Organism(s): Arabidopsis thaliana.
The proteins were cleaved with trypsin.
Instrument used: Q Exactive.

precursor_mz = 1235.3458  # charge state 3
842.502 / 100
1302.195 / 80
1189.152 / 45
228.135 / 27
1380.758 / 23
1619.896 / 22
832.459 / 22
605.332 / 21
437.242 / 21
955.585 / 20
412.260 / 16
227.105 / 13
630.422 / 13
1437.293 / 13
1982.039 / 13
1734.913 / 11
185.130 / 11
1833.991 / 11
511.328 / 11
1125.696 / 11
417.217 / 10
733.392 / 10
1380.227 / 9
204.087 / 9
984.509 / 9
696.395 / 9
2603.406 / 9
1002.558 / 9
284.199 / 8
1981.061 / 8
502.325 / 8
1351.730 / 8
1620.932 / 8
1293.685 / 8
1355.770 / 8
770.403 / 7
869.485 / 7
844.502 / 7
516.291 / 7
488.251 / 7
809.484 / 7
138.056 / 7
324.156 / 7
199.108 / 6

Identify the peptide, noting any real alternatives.
ALVQVSYAIGVPEPLSVFVDTYETGLIPDKEILK
Est. probability: 99%
Runners-up: -

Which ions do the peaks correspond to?
842.502 y7; 1302.195 y23 2+; 1189.152 y21 2+; 228.135 internal VQ; 1619.896 y14; 832.459 b8; 437.242 internal PEPL; 955.585 y8; 412.260 b4; 227.105 internal PE; 630.422 y5; 1734.913 y15; 185.130 b2; 1833.991 y16; 511.328 b5; 1125.696 y10; 1380.227 y25 2+; 696.395 internal PDKEIL; 2603.406 y23; 1002.558 b10; 284.199 b3; 1981.061 y17; 502.325 y4; 1351.730 y24 2+; 1293.685 y23-NH3 2+; 1355.770 y12; 324.156 internal PEP; 199.108 internal PE-CO

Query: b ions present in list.
b2, b3, b4, b5, b8 and b10.

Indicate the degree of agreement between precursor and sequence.
Taking 1235.3410 as the calculated m/z, the error equals +3.9 ppm.